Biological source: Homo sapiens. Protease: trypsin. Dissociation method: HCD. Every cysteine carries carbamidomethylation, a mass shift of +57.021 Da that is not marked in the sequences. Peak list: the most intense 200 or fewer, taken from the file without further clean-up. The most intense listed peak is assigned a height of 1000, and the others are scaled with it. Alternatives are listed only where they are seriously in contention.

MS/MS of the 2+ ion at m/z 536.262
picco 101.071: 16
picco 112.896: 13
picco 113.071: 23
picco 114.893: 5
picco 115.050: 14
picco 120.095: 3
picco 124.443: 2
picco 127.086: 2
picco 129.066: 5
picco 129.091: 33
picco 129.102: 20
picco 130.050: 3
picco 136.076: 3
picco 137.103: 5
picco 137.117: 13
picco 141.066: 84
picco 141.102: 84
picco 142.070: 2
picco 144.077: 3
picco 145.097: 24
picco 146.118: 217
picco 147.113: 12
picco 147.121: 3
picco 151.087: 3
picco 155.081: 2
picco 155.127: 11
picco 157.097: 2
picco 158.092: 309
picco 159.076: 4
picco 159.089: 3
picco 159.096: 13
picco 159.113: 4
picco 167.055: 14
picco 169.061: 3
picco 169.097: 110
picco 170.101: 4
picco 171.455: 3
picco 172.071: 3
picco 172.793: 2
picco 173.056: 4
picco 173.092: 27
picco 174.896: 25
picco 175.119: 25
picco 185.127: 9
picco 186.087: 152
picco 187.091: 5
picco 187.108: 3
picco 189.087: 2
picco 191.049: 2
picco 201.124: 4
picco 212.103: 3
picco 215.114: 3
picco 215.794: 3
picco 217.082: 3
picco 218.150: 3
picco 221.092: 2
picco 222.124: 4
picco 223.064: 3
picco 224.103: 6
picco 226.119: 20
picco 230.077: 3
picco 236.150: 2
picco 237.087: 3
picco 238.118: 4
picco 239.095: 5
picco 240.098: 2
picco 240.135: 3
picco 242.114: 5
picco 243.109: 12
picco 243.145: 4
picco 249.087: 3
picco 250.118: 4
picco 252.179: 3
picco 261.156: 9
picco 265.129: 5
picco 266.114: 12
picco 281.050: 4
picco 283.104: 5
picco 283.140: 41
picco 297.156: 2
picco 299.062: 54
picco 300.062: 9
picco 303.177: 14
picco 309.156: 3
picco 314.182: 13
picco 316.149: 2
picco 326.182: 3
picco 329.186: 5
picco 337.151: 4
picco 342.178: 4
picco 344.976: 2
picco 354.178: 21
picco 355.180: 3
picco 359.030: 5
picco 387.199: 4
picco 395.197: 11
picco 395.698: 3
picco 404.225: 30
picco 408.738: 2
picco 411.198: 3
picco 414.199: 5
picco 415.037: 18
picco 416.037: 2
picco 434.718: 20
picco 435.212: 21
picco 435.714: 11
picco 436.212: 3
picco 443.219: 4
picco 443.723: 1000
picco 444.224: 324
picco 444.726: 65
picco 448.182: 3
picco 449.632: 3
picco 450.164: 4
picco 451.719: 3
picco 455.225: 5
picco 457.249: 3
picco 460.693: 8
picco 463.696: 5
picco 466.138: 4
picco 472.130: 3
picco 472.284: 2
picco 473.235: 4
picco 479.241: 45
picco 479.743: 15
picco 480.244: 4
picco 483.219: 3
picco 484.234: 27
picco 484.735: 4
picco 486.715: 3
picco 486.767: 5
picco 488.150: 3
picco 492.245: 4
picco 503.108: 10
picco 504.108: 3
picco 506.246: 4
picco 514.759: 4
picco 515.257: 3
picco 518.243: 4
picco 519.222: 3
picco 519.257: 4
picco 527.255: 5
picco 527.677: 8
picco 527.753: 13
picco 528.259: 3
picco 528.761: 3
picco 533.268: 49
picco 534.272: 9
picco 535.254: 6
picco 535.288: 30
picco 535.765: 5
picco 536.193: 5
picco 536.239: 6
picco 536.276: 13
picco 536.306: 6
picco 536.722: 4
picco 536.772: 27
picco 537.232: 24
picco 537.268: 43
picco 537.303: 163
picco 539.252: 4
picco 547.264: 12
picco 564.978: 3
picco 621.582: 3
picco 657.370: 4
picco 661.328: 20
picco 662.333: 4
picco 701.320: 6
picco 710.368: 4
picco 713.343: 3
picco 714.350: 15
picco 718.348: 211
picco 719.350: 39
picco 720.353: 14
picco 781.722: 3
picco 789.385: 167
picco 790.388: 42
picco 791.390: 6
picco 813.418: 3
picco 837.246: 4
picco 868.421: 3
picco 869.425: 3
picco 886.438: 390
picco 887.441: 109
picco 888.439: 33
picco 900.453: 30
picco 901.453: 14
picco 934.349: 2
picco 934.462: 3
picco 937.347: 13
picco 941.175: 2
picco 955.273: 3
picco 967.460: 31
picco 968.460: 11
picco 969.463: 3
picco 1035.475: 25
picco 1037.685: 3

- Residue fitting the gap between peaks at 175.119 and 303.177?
  The gap amounts to 128.058; the matching residue is glutamine (Q) at residue mass 128.059.

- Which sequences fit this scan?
  NAPAGQETQR
P(correct): 99%

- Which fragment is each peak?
    101.071 imm(Q)
  129.066 int AG
  141.102 int AP-CO
  158.092 a2
  159.096 a2 iso1
  169.061 b2-NH3
  169.097 int AP
  170.101 int AP iso1
  175.119 y1
  186.087 b2
  187.091 b2 iso1
  226.119 int PAG
  240.135 int APA
  265.129 b3-H2O
  266.114 b3-NH3
  283.140 b3
  297.156 int APAG
  303.177 y2
  326.182 a4
  337.151 b4-NH3
  354.178 b4
  355.180 b4 iso1
  387.199 y3-NH3
  395.197 y7++
  395.698 y7++ iso1
  404.225 y3
  411.198 b5
  434.718 y8-H2O++
  435.212 y8-NH3++
  435.714 y8-NH3++ iso1
  436.212 y8-NH3++ iso2
  443.723 y8++
  444.224 y8++ iso1
  444.726 y8++ iso2
  479.241 y9++
  479.743 y9++ iso1
  480.244 y9++ iso2
  483.219 int PAGQE
  515.257 y4-H2O
  527.255 parent-H2O++
  527.753 parent-NH3++
  528.259 parent-NH3++ iso1
  528.761 parent-NH3++ iso2
  533.268 y4
  534.272 y4 iso1
  539.252 b6
  661.328 y5
  662.333 y5 iso1
  701.320 y6-NH3
  718.348 y6
  719.350 y6 iso1
  720.353 y6 iso2
  789.385 y7
  790.388 y7 iso1
  791.390 y7 iso2
  868.421 y8-H2O
  869.425 y8-H2O iso1
  886.438 y8
  887.441 y8 iso1
  888.439 y8 iso2

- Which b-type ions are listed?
  b2, b3, b4, b5 and b6.

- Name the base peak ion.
  m/z 443.723 is labelled y8++, which refers to the last 8 residues (PAGQETQR), charge 2+.

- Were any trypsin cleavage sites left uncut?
  No, none.